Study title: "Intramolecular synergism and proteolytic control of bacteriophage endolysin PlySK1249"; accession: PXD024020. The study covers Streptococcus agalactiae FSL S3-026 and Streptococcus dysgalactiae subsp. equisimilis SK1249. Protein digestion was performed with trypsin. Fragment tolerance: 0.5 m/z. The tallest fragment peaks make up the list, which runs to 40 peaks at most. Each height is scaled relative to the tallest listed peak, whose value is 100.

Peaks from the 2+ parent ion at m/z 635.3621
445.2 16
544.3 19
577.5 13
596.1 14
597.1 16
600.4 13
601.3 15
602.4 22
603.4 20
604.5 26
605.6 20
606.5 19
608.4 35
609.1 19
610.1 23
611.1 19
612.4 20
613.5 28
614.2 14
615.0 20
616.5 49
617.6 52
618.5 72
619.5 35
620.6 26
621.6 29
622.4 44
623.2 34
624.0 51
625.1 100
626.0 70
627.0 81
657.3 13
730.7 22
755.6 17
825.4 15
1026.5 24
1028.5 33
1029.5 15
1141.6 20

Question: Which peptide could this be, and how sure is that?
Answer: KINQEIVSNPK
How sure: 0.99

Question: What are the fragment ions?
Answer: 445.2 [y4] | 544.3 [y5 +V] | 657.3 [y6 +I] | 1028.5 [y9 +NQE] | 1141.6 [y10 +I] | 825.4 [b7] | 1026.5 [b9 +SN] | 1029.5 [y9 13C]